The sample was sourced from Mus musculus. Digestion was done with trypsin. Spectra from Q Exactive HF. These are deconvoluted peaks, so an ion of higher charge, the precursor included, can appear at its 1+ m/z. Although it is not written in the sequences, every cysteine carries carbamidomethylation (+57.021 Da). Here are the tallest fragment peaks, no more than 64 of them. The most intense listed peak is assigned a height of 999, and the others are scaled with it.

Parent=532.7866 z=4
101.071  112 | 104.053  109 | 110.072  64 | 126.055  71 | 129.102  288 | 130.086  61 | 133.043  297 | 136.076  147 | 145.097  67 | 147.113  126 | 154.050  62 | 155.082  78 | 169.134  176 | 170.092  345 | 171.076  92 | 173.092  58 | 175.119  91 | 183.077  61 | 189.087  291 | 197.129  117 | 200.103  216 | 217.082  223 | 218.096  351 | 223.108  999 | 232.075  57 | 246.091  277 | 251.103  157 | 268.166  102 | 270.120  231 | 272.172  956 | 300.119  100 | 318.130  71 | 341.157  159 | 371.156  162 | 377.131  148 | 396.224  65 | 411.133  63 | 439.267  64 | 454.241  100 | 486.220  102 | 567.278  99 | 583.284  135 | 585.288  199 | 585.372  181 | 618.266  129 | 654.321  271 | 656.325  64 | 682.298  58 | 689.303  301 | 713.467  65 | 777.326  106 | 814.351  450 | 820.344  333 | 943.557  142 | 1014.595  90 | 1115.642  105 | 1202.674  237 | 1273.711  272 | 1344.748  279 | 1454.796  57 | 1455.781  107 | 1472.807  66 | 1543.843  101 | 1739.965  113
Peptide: SETAPVAQAASTATEKPAAAKK
Estimated confidence: 0.99
Runners-up: nothing close
Molecular formula: C90H154N26O33
Mass error: +0.1 ppm
Share of listed intensity explained: 35%
Bonds covered: 15 of 21
Species: Mus musculus
Precursor neutral mass: 2127.117 Da
Stretches of unproven order: S1-E2, T14-E15, P17-K21
Labelled peaks: y1 +K 147.113, y6 585.372, y7 +K 713.467, y9 +TE 943.557, y10 +A 1014.595, y11 +T 1115.642, y12 +S 1202.674, y13 +A 1273.711, y14 +A 1344.748, y15 +Q 1472.807, y16 +A 1543.843, y18 +PV 1739.965, b2 +SE 217.082, b3 +T 318.130, b5 +AP 486.220, b6 +V 585.288, b7 +A 656.325, y1-H2O 129.102, y1-NH3 130.086, y15-H2O 1454.796, y15-NH3 1455.781, b3-H2O 300.119, b4-H2O 371.156, b6-H2O 567.278, a2 189.087, internal-APV 268.166, internal-PVAQ 396.224, internal-PAAAK 439.267, imm. Q 101.071